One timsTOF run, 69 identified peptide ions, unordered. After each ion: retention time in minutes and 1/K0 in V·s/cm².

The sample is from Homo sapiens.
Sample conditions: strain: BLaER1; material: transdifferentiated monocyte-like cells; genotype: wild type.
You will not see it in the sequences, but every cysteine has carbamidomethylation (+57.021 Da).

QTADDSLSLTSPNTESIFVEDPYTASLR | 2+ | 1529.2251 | 84.7 min | 1.512
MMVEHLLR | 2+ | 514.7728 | 36.2 min | 0.874
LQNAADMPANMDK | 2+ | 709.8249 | 26.4 min | 0.974
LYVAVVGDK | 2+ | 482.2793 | 35.8 min | 0.836
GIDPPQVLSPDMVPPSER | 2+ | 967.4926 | 69.6 min | 1.131
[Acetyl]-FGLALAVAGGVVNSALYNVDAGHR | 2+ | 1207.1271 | 95.3 min | 1.458
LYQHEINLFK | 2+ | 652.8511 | 44.6 min | 0.975
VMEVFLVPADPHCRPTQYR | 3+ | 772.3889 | 57.7 min | 0.926
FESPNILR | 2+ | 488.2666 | 42.6 min | 0.829
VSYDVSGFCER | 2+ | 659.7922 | 42.2 min | 0.944
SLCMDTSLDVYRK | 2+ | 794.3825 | 47.0 min | 1.070
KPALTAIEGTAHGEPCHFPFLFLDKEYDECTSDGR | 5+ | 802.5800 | 74.9 min | 1.027
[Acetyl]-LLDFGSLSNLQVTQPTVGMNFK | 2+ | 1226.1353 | 93.2 min | 1.294
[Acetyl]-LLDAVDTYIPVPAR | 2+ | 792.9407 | 87.7 min | 1.042
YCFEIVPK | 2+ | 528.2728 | 54.3 min | 0.855
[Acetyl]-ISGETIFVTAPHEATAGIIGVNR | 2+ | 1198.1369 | 78.5 min | 1.359
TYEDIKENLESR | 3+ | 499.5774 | 30.0 min | 0.814
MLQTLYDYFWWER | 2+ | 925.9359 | 90.0 min | 1.138
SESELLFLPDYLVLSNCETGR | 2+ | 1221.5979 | 91.1 min | 1.260
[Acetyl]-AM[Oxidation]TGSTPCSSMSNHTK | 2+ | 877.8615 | 12.7 min | 1.088
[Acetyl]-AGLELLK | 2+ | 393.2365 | 43.3 min | 0.745
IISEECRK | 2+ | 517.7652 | 4.8 min | 0.838
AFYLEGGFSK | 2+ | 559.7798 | 55.4 min | 0.893
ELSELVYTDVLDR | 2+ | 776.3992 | 76.7 min | 1.031
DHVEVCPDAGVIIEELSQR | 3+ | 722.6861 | 81.8 min | 0.892
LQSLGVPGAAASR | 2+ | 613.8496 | 34.6 min | 0.946
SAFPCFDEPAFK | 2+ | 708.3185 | 69.6 min | 0.960
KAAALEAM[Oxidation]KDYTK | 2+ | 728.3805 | 7.5 min | 1.024
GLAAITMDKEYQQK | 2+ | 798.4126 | 34.1 min | 1.117
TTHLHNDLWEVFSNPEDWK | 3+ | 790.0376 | 79.6 min | 0.922
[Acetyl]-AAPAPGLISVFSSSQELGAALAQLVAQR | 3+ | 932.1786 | 95.5 min | 1.210
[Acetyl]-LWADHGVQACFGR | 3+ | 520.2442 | 63.1 min | 0.840
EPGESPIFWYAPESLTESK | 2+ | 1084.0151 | 83.8 min | 1.215
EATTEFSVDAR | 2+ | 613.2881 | 28.5 min | 0.899
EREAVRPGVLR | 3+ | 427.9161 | 9.4 min | 0.751
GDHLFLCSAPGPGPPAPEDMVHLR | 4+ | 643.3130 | 69.8 min | 0.934
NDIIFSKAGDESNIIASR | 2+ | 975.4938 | 58.8 min | 1.194
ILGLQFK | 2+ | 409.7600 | 58.9 min | 0.754
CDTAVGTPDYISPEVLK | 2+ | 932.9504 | 65.7 min | 1.099
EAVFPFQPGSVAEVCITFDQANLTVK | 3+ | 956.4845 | 90.0 min | 1.144
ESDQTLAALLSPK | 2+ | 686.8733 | 70.7 min | 1.001
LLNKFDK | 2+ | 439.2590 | 10.8 min | 0.816
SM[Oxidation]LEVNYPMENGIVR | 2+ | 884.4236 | 63.6 min | 1.073
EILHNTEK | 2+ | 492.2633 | 6.3 min | 0.855
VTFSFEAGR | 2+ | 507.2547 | 45.6 min | 0.825
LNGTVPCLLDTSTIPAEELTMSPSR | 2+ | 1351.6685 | 84.7 min | 1.370
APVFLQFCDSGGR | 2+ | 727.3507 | 65.7 min | 1.000
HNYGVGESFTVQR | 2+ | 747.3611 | 30.0 min | 0.995
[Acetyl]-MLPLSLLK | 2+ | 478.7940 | 93.3 min | 0.837
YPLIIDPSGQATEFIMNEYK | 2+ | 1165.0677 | 87.6 min | 1.257
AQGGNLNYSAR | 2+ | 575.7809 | 10.7 min | 0.885
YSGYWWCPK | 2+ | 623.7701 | 61.2 min | 0.907
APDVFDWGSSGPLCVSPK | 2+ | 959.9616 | 80.5 min | 1.142
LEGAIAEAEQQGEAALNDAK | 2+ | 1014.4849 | 72.7 min | 1.161
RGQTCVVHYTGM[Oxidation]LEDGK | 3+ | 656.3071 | 20.5 min | 0.886
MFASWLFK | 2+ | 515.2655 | 80.2 min | 0.852
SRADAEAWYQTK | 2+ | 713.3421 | 20.7 min | 0.961
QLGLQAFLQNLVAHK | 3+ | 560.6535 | 87.7 min | 0.828
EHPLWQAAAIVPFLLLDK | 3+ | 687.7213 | 93.1 min | 0.876
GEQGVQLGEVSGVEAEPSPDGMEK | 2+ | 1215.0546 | 58.0 min | 1.272
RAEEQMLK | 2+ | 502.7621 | 7.1 min | 0.830
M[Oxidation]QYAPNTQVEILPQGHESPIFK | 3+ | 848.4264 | 65.7 min | 0.961
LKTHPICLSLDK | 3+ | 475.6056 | 36.7 min | 0.832
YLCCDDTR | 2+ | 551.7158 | 9.7 min | 0.861
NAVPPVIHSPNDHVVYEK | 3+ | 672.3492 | 33.8 min | 0.899
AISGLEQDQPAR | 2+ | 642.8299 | 20.9 min | 0.931
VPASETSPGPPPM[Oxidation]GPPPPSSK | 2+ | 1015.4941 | 26.1 min | 1.142
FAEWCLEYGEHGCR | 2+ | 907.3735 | 50.8 min | 1.124
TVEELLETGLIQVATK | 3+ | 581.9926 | 87.6 min | 0.882